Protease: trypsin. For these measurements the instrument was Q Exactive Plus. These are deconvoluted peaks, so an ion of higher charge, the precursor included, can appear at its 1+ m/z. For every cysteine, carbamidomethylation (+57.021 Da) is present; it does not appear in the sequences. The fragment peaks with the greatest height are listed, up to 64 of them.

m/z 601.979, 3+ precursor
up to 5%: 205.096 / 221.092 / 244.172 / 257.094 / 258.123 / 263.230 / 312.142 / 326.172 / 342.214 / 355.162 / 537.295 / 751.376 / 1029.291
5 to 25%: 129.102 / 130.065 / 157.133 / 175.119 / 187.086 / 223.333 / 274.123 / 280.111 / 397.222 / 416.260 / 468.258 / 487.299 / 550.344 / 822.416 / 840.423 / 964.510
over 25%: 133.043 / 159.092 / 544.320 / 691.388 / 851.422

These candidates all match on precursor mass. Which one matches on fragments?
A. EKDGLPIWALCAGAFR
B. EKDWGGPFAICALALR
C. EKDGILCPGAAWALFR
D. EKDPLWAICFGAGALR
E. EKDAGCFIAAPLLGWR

Answer: D

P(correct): 99%
Peaks accounted for:
Imm-C(cam)	133.043
Imm-W	159.092
y1	175.119
b3²⁺	187.086
FG internal	205.096
WA internal	258.123
IC internal	274.123
DPL internal	326.172
y3-NH3	342.214
b3-H2O	355.162
PLW internal	397.222
y4	416.260
b8-H2O²⁺	468.258
y5	487.299
y6	544.320
y7	691.388
b6-H2O	751.376
b7-H2O	822.416
b7	840.423
y8	851.422
y9	964.510